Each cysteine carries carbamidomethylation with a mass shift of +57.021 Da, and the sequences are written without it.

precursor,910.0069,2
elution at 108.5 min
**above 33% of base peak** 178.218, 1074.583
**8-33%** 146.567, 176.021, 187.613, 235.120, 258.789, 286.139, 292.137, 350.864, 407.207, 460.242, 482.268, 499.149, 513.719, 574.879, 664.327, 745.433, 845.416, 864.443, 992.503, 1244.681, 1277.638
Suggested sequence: ILNPHGIPLGPLDFSTK
Chance of being right: 0.90
Chemical formula: C85H135N21O23
Calculated monoisotopic mass: 1818.0040 Da
Mass error: -2.6 ppm
Bonds covered: 3 of 16
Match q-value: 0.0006
From protein: Serine/threonine-protein kinase VRK2 (VRK2, Q86Y07)
Order not shown by the fragments: I1-H5, G6-I7, P8-L9, G10-K17
Peaks accounted for: 292.137: int(PHG), 745.433: b_7, 864.443: y_8, 1074.583: y_10, 1244.681: y_12

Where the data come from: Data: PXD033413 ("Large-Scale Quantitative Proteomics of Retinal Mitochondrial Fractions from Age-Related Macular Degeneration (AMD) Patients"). The sample was sourced from Homo sapiens. Recorded for this sample: material: retinal pigment epithelium, organelle-enriched fraction; clinical group: early AMD (Minnesota Grading System stage 2). Enzyme: trypsin. Instrument | Orbitrap Fusion Lumos.